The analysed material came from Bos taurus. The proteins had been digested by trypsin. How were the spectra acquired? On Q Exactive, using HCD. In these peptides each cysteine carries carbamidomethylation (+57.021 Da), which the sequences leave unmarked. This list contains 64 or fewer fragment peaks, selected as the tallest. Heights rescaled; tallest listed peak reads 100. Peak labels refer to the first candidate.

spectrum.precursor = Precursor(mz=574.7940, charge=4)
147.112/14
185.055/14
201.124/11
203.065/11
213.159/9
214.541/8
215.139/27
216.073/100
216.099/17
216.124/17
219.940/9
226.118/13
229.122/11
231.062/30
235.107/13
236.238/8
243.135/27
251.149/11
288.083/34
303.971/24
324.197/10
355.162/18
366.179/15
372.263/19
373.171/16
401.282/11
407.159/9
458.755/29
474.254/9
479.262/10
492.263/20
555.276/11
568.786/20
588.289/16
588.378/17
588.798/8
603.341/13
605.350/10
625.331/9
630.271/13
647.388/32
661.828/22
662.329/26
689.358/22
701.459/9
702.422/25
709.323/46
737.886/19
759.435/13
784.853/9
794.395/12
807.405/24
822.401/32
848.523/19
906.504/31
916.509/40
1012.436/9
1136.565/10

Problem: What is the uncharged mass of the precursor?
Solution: 2295.147 Da = 4 × (m/z − 1.00728).

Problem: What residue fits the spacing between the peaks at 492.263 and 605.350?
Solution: The distance between the peaks is 113.087, which fits the residue mass of leucine or isoleucine (L/I), 113.084.

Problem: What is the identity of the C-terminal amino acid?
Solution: Lysine, K.

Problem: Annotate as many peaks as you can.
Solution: y1 (147.11); y4 (492.26); y5 (605.35); y7 (807.41); y10 (1136.57); y10++ (568.79); y11++ (625.33); y13++ (689.36); y14++ (737.89); b2 (229.12); b3 (366.18); b4 (479.26); b6 (709.32); b6++ (355.16); b7 (822.40); y4-H2O (474.25); a2 (201.12); internal-PGA (226.12); internal-PGALSE (555.28)

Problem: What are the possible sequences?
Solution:
1) VEHLDDLPGALSELSDLHAHK | 99%